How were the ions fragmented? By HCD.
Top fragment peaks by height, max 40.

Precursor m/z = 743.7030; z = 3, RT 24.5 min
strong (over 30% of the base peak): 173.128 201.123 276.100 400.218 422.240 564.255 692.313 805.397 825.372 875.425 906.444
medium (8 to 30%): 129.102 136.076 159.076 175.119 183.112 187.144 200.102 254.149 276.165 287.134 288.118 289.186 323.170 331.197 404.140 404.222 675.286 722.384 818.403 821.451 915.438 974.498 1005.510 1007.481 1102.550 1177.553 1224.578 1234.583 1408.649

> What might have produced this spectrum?
LSAQPGPAVSSGGDVTLQC[Carbamidomethyl]QTR, 0.99

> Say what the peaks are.
175.119 y1 | 276.165 y2 | 404.222 y3 | 564.255 y4 | 692.313 y5 | 805.397 y6 | 906.444 y7 | 1005.510 y8 | 1177.553 y10 | 1234.583 y11 | 1408.649 y13 | 915.438 y18++ | 201.123 b2 | 400.218 b4 | 722.384 b8 | 821.451 b9 | 1224.578 b14 | 675.286 y5-NH3 | 183.112 b2-H2O | 254.149 b3-H2O | 173.128 a2 | 159.076 int SA | 200.102 int AQ | 287.134 int SAQ | 323.170 int PGPA | 422.240 int PGPAV

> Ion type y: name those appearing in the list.
y1, y2, y3, y4, y5, y6, y7, y8, y10, y11, y13 and y18.